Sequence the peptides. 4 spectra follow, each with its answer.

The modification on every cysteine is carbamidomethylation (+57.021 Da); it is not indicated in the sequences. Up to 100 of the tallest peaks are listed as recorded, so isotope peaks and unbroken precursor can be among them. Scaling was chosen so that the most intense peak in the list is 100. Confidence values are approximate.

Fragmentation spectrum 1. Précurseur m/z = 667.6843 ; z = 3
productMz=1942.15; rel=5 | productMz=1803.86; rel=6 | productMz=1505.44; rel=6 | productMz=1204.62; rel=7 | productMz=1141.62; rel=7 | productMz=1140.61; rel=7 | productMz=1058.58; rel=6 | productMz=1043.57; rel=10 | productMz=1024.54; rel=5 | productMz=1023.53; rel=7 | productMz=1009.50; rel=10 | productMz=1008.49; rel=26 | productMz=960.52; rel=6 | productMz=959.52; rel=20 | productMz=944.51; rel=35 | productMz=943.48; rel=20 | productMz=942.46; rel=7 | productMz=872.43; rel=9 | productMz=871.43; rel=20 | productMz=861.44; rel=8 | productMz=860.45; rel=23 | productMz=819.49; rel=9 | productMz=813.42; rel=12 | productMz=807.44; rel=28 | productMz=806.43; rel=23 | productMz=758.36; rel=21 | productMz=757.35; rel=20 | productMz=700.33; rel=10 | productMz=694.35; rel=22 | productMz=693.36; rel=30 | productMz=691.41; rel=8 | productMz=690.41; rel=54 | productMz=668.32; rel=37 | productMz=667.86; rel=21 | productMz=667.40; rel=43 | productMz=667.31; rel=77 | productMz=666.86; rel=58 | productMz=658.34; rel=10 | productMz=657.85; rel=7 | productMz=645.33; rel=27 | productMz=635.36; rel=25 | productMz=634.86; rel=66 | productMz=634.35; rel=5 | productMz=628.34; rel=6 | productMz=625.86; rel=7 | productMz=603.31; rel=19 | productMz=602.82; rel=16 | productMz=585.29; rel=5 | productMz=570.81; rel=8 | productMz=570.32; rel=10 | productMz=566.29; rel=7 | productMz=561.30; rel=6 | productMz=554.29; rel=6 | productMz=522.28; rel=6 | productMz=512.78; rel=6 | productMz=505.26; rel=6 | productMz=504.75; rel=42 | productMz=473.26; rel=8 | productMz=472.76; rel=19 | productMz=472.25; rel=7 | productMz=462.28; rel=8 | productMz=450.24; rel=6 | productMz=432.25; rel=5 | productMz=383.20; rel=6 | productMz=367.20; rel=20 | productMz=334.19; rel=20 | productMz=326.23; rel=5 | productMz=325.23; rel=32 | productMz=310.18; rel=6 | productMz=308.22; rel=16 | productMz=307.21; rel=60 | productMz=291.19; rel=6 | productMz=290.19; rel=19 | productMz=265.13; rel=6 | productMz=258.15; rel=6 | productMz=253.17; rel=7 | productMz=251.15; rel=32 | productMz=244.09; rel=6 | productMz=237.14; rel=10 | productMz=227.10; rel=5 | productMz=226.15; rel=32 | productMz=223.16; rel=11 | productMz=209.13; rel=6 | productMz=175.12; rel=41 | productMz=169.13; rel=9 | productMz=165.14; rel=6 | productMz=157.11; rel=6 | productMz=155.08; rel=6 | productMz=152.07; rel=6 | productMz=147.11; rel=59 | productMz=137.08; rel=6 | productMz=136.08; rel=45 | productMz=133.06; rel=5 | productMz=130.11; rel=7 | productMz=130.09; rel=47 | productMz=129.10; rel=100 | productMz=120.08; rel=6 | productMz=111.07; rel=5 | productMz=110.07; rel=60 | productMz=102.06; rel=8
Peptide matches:
1. DQAKGEAIEVVGNKEGVEK at M+1: very likely
Source protein: RNA binding effector protein Scp160 (NCU03897, V5IM50)
Residues: 1244-1262
Measured neutral mass: 2000.031 Da (M+1 peak)
Assignments: 129.10 y1-H2O, 147.11 y1, 130.09 y1-NH3, 860.45 y8, 959.52 y9, 813.42 b8, 700.33 b7, 102.06 imm E, 1140.61 b11, 1023.53 b10-H2O, 130.11 y1-H2O 13C, 942.46 b9, 1141.62 b11 13C, 960.52 y9 13C, 1058.58 y10, 258.15 y2-H2O, 244.09 b2, 432.25 y4

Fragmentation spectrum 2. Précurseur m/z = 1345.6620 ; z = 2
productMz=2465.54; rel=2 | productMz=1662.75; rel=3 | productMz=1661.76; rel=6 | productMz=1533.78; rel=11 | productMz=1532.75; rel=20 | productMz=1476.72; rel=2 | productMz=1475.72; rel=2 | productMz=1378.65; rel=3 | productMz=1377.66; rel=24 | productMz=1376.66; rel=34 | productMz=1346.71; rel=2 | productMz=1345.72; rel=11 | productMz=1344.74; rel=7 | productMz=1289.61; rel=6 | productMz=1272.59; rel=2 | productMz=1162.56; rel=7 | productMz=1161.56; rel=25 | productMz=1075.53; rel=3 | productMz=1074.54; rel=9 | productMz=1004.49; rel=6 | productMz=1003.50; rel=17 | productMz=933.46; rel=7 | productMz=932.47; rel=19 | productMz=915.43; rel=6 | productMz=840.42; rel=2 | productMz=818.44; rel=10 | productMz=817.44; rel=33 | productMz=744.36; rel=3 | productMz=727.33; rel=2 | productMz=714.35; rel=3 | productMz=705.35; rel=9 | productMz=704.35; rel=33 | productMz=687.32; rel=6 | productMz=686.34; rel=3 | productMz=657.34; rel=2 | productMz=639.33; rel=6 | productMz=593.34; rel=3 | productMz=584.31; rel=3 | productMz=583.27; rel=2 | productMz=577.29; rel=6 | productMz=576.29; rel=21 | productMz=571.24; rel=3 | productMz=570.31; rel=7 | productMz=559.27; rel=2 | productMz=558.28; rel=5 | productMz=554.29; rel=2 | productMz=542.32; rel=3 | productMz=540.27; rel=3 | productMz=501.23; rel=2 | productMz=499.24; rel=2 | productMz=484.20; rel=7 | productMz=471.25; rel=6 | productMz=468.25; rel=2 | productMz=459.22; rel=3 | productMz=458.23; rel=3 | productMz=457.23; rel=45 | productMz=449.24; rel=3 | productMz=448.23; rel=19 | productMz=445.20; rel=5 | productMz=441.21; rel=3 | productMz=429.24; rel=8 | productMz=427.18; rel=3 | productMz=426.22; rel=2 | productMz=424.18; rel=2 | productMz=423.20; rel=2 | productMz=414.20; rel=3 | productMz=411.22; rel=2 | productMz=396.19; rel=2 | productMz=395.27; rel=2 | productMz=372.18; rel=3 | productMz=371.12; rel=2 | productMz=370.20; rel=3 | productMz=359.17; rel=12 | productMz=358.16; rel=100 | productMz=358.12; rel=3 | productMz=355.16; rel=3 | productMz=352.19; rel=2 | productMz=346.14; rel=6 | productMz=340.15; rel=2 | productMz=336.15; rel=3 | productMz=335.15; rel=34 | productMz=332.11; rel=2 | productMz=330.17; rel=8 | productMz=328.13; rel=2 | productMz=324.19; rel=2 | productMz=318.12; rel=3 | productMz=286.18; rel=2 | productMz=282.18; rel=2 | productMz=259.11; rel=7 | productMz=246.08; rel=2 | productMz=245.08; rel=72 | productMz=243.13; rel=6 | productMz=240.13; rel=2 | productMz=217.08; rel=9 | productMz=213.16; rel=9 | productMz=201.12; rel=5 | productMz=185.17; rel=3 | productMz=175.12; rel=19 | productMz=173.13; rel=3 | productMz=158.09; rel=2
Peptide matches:
1. DELVLSGNSLEGVSQSAADIQQICR at M+1: near certain
Source protein: 60S ribosomal protein L9 (NCU02744, Q7SGA6)
Residues: 144-168
Measured neutral mass: 2689.309 Da (M+1 peak)
Assignments: 358.16 b3, 245.08 b2, 457.23 b4, 335.15 y2, 1376.66 y12, 704.35 y5, 817.44 y6, 1161.56 y10, 1377.66 y12 13C, 576.29 y4, 1532.75 y14, 448.23 y3, 932.47 y7, 175.12 y1, 1003.50 y8, 359.17 b3 13C, 818.44 y6 13C, 217.08 a2, 1074.54 y9, 705.35 y5 13C, 213.16 int(LV), 330.17 a3, 429.24 a4, 570.31 b5, 259.11 int(SGN), 243.13 int(EL), 687.32 y5-NH3, 639.33 b6-H2O, 915.43 b9, 346.14 int(SGNS), 577.29 y4 13C, 201.12 int(LS), 558.28 y4-H2O, 185.17 int(LV-CO), 449.24 y3 13C, 458.23 b4 13C, 1378.65 y12 13C2, 1075.53 y9 13C, 542.32 a5, 336.15 y2 13C, 318.12 y2-NH3, 173.13 int(LS-CO), 246.08 b2 13C, 1272.59 y11-NH3, 559.27 y4-NH3, 340.15 b3-H2O, 657.34 b6, 1475.72 y13, 1476.72 y13 13C, 158.09 y1-NH3

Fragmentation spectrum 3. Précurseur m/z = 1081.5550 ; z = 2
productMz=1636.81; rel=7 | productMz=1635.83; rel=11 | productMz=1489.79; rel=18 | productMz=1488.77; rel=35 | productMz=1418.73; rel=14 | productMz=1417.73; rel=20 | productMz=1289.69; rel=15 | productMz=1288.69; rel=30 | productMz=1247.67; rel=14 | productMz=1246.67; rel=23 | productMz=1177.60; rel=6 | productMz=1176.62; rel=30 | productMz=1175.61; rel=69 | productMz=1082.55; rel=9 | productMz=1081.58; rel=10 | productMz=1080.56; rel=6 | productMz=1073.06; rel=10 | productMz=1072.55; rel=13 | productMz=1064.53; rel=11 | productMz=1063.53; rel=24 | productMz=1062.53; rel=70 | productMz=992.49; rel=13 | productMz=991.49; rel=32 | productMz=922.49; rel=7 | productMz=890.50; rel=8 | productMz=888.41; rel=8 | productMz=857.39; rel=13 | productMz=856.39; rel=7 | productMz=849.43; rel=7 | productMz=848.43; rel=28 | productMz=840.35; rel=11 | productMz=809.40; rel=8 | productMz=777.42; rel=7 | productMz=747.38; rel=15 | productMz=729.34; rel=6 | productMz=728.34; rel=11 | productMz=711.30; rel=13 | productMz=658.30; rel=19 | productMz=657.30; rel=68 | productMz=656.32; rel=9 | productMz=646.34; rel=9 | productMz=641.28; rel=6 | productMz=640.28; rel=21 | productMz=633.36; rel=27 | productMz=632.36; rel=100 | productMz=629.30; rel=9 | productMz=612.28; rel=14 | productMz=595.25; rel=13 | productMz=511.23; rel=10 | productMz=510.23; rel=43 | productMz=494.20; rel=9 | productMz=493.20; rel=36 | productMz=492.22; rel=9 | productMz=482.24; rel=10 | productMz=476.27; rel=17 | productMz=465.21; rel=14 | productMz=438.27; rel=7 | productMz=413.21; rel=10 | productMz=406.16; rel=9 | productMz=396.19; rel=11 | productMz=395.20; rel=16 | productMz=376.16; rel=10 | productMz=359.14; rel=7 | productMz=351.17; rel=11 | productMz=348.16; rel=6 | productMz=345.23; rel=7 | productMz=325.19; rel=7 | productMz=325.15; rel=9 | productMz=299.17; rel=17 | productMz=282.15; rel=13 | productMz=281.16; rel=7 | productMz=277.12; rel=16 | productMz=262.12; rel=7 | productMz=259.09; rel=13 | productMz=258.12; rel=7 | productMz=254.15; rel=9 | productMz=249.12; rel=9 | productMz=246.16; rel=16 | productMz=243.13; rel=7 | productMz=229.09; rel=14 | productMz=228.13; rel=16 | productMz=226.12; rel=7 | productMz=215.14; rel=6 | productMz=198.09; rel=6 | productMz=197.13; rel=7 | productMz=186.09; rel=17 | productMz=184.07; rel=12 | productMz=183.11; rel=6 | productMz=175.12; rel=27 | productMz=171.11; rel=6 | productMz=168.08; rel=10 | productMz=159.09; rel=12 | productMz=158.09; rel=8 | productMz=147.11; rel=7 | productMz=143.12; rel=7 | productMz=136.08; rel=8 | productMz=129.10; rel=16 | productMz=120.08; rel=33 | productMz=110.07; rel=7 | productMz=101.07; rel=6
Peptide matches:
1. QGLNNFAEILAE[+14.0157]TDGVMVAR: very likely
Source protein: Pyruvate kinase (ace-8, Q7RVA8)
Residues: 258-277
Measured neutral mass: 2161.095 Da
Assignments: 632.36 y6, 1062.53 y10, 1175.61 y11, 657.30 b6-NH3, 510.23 b5-NH3, 1488.77 y14, 120.08 imm F, 991.49 y9, 1288.69 y12, 1176.62 y11 13C, 848.43 y8, 175.12 y1, 633.36 y6 13C, 1063.53 y10 13C, 1417.73 y13, 658.30 b6-NH3 13C, 186.09 b2, 299.17 b3, 476.27 y4, 228.13 int(LN), 395.20 b4-H2O, 246.16 y2, 1289.69 y12 13C, 747.38 y7, 229.09 int(NN), 1418.73 y13 13C, 992.49 y9 13C, 282.15 b3-NH3, 857.39 b8-NH3, 1072.55 precursor-H2O(2+), 728.34 b7-NH3, 1064.53 y10 13C2, 396.19 b4-NH3, 1635.83 y15, 376.16 int(NNF), 511.23 b5-NH3 13C, 1073.06 precursor-H2O(2+) 13C, 413.21 b4, 168.08 b2-H2O, 656.32 b6-H2O, 158.09 a2, 849.43 y8 13C, 856.39 b8-H2O, 281.16 b3-H2O, 143.12 int(GL-CO), 345.23 y3, 262.12 int(NF), 243.13 int(EI), 101.07 a1, 729.34 b7-NH3 13C, 171.11 int(GL), 348.16 int(FAE), 215.14 int(EI-CO)

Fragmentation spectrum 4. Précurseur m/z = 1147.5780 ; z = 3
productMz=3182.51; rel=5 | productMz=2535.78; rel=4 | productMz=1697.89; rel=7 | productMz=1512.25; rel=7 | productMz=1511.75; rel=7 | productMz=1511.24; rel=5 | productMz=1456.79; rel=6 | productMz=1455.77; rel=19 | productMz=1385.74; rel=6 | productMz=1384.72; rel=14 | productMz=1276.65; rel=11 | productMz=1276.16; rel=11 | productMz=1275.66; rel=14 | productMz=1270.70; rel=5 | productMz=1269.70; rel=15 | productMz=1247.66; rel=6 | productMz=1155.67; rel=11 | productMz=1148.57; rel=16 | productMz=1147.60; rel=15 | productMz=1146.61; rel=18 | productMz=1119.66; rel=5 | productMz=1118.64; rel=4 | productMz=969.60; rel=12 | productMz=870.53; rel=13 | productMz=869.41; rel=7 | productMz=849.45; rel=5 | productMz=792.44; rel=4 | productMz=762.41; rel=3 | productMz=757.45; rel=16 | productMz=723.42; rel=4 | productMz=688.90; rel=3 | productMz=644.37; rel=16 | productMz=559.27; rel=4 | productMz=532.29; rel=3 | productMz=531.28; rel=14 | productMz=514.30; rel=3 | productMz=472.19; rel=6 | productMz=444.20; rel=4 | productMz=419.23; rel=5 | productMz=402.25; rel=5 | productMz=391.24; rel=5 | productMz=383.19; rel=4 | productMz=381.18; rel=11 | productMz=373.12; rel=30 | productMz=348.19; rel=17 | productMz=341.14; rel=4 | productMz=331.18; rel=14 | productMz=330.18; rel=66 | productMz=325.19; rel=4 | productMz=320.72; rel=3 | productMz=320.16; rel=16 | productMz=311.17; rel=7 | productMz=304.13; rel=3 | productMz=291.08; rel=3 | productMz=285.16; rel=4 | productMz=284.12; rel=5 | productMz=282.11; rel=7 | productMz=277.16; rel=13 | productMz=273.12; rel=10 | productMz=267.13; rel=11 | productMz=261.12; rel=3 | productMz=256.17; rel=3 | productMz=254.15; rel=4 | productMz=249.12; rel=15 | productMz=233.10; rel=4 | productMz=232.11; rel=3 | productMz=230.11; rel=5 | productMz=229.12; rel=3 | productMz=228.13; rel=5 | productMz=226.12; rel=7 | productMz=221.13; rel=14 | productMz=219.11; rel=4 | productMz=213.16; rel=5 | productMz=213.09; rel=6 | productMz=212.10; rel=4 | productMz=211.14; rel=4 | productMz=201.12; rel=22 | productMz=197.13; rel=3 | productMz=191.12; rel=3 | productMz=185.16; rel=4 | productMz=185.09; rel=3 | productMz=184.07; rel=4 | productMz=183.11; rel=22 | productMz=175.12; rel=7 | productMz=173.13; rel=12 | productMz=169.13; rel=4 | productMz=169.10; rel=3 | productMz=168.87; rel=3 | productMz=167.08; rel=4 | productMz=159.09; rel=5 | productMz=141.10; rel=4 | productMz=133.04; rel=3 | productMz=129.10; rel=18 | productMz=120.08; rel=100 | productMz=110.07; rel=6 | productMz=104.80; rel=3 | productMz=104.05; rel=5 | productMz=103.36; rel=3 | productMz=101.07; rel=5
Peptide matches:
1. VTFAPDCVGPEVEEIVNKADNGEVILLENLR at M+1: near certain
Source protein: Phosphoglycerate kinase (pgk-1, P38667)
Residues: 93-123
Measured neutral mass: 3439.712 Da (M+1 peak)
Assignments: 120.08 imm F, 330.18 b3-H2O, 201.12 b2, 183.11 b2-H2O, 1455.77 y13, 348.19 b3, 644.37 y5, 757.45 y6, 1269.70 y11, 531.28 y4, 331.18 b3-H2O 13C, 1384.72 y12, 1275.66 y23(2+), 870.53 y7, 173.13 a2, 969.60 y8, 1276.65 y23(2+) 13C2, 1276.16 y23(2+) 13C, 1155.67 y10, 175.12 y1, 1512.25 y27(2+) 13C2, 1697.89 y15, 1511.75 y27(2+) 13C, 1385.74 y12 13C, 402.25 y3, 1270.70 y11 13C, 1511.24 y27(2+), 284.12 int(APD), 419.23 b4, 849.45 y15(2+), 383.19 int(VGPE), 792.44 y14(2+), 254.15 int(VGP), 532.29 y4 13C, 133.04 imm C(cam)

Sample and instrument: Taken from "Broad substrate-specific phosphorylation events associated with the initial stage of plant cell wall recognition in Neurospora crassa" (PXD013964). The sample under study is from Neurospora crassa. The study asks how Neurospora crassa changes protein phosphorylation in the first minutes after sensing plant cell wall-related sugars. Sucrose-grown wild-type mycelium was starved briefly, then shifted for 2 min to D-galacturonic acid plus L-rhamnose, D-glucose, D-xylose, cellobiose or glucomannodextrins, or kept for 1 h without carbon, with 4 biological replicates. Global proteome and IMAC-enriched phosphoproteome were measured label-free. Sample details: strain: FGSC 2489; genotype: wild type; medium: Vogel's salts, pre-grown on 2% sucrose; treatment: cellobiose; dose: 0.5%; time: 2 minute. Proteolytic enzyme: trypsin. The instrument used was Q Exactive.